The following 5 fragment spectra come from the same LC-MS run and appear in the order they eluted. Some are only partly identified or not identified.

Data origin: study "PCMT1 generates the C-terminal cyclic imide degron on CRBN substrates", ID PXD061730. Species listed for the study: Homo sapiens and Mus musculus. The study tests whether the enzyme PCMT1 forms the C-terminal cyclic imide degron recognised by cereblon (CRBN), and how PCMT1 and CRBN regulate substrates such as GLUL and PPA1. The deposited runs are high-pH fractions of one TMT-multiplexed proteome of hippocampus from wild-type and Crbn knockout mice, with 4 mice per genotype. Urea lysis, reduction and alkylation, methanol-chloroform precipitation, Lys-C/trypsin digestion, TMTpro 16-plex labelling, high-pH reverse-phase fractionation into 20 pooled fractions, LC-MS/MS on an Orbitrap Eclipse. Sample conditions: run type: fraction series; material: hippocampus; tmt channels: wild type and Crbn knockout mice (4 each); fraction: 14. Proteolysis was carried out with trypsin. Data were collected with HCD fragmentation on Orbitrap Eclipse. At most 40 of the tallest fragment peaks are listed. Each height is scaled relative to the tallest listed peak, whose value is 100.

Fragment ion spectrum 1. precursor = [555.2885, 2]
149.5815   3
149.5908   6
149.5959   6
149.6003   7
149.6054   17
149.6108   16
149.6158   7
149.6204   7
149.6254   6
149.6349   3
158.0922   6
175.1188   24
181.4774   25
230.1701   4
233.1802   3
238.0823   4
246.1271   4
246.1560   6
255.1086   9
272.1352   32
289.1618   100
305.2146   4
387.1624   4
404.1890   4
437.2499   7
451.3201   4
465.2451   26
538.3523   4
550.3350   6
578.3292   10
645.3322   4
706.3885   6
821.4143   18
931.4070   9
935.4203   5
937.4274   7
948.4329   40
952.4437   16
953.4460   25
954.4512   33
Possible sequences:
#1 [+304.2071]-C[+57.0215]IGADNR, 0.35
#2 other, 0.65
Assigned peaks: 158.0922 (y1-NH3), 175.1188 (y1), 272.1352 (y2-NH3), 289.1618 (y2), 305.2146 (cleaved tag), 387.1624 (y3-NH3), 404.1890 (y3), 437.2499 (a1), 465.2451 (b1), 550.3350 (a2), 578.3292 (b2), 645.3322 (y6), 706.3885 (b4), 821.4143 (b5)

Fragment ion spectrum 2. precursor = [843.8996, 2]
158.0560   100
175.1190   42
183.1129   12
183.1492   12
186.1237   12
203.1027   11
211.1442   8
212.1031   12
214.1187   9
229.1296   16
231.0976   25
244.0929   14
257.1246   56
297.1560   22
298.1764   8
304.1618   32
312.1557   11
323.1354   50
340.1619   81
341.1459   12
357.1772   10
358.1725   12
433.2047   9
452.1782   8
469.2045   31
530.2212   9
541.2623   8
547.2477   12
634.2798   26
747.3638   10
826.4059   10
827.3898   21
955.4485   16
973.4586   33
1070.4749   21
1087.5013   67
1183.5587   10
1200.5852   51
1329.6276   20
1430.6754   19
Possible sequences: no peptide assigned

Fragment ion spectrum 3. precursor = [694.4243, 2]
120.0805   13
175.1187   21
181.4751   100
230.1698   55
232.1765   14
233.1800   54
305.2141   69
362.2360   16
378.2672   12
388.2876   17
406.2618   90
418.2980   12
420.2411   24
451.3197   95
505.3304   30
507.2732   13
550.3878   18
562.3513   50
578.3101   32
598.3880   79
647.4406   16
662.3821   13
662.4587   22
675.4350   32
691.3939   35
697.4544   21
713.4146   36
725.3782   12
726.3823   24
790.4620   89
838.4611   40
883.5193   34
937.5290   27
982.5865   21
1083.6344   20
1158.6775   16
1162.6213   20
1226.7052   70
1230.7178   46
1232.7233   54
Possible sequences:
#1 [+304.2071]-TVEGFVK[+304.2071], 0.75
#2 other, 0.25
Assigned peaks: 120.0805 (immonium F), 305.2141 (cleaved tag), 378.2672 (a1), 406.2618 (b1), 451.3197 (y1), 505.3304 (b2), 550.3878 (y2), 691.3939 (b4), 697.4544 (y3), 838.4611 (b5), 883.5193 (y5), 937.5290 (b6), 982.5865 (y6)

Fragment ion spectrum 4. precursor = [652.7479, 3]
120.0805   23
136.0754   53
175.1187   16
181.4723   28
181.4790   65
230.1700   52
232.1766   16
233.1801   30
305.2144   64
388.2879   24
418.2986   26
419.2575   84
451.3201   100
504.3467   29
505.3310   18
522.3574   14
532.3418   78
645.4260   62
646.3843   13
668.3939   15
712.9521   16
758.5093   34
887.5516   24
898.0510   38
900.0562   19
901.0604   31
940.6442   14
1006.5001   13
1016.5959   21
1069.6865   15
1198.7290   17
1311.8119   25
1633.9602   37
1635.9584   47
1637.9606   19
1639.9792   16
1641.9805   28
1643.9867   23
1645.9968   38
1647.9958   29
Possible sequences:
#1 [+304.2071]-NLLELDAK[+304.2071]K[+304.2071], 0.55
#2 [+304.2071]-NLLLEDAK[+304.2071]K[+304.2071], 0.20
#3 other, 0.25
Assigned peaks for the leading candidate: 305.2144 (cleaved tag), 419.2575 (b1), 451.3201 (y1), 504.3467 (a2), 532.3418 (b2), 645.4260 (b3), 712.9521 (y7++), 887.5516 (b5), 1069.6865 (y4), 1311.8119 (y6)

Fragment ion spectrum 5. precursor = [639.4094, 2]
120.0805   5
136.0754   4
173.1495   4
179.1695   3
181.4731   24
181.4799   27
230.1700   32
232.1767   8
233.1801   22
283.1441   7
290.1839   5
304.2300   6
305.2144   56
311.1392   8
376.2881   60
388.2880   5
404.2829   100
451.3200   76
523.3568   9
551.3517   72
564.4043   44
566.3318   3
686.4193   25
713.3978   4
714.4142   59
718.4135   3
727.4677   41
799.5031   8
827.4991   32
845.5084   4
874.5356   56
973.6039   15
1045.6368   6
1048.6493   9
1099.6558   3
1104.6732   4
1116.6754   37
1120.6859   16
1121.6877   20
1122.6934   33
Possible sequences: no peptide assigned